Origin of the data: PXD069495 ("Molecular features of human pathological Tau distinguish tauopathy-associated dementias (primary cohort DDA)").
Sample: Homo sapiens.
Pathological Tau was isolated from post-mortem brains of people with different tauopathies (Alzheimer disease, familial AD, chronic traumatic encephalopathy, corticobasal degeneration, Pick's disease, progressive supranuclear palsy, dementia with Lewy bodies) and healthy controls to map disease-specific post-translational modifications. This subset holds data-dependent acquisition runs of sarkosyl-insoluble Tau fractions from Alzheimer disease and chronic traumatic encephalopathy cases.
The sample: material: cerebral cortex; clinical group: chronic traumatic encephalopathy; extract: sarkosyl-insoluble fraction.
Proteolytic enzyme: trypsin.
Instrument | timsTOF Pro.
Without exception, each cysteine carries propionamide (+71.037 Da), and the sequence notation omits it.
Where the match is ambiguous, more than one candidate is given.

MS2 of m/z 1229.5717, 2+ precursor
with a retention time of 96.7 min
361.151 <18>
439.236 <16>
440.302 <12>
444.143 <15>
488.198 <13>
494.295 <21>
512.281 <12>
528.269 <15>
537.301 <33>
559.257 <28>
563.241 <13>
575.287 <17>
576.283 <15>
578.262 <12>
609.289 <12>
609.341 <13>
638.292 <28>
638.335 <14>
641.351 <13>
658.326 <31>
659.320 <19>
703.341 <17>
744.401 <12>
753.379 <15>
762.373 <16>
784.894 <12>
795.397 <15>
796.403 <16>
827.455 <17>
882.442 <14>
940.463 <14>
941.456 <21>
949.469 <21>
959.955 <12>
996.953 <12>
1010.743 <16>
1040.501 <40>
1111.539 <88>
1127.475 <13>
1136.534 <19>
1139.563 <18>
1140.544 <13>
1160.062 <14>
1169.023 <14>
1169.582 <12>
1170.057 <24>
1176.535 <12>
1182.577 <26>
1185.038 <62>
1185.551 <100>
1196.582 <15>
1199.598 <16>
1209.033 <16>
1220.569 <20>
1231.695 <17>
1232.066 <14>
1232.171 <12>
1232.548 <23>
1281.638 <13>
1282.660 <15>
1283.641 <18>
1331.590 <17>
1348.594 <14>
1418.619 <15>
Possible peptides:
1) [Formyl]-VSCLGVTDDGMAVATGSWDSFLK - doubtful, 35%
Annotated peaks:
| m/z | ion |
|---|---|
| 361.151 | a3 |
| 494.295 | y4 |
| 559.257 | b5 |
| 658.326 | b6 |
| 795.397 | y6 |
| 796.403 | y6 iso1 |
| 882.442 | y7 |
| 941.456 | y18-H2O++ |
| 1040.501 | y9 |
| 1111.539 | y10 |
| 1220.569 | prec-H2O++ |
| 1281.638 | y12 |
| 1418.619 | b14 |